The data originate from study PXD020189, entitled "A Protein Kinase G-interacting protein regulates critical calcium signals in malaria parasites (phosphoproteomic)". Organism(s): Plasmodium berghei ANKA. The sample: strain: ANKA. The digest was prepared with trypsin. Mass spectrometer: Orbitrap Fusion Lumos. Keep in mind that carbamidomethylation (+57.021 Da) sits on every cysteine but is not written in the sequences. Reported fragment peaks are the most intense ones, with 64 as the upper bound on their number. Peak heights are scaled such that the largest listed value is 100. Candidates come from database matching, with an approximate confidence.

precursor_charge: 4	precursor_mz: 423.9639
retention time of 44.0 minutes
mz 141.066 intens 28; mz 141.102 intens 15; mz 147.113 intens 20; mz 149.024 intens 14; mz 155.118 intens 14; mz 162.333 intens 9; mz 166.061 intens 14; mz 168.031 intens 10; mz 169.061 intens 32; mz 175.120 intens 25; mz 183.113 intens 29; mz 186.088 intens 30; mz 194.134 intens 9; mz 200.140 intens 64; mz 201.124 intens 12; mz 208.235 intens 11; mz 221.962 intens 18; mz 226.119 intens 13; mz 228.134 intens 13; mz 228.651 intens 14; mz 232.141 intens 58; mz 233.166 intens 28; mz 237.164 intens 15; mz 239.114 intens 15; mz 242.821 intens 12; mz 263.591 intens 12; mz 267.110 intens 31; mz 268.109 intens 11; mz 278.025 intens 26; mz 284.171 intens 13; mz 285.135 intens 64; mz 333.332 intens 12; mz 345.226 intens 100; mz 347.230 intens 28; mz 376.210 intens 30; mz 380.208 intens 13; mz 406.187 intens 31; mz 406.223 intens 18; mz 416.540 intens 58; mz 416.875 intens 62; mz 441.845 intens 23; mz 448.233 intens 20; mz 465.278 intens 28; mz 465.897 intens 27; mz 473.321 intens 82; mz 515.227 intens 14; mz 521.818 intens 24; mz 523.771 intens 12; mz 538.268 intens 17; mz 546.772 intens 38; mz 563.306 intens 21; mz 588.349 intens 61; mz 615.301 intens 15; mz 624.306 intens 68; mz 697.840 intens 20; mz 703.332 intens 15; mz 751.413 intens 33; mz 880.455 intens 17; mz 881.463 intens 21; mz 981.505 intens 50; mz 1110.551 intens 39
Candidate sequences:
1. ANIFHETEYDKLGR - near certain, 99%
Mods: none | Chemical formula: C75H113N21O24 | Mass error: -0.1 ppm | Cleavages seen: 12 of 13 | From protein: mRNA-binding protein PUF1 (PBANKA_1233500, A0A509ANL1) | Precursor neutral mass: 1691.826 Da
Matched peaks: b2-NH3 at 169.061, y1 at 175.120, b2 at 186.088, internal NI-CO at 200.140, internal NI at 228.134, y4-NH3^2+ at 228.651, y2 at 232.141, y4^2+ at 237.164, internal HE-CO at 239.114, internal HE at 267.110, internal FH at 285.135, y3 at 345.226, y6^2+ at 376.210, y10^3+ at 416.540, y10^3+ M+1 at 416.875, y4 at 473.321, internal FHET at 515.227, y9-H2O^2+ at 546.772, y5 at 588.349, y10-H2O^2+ at 615.301, y10^2+ at 624.306, y11^2+ at 697.840, y6 at 751.413, y7 at 880.455, y8 at 981.505, y9 at 1110.551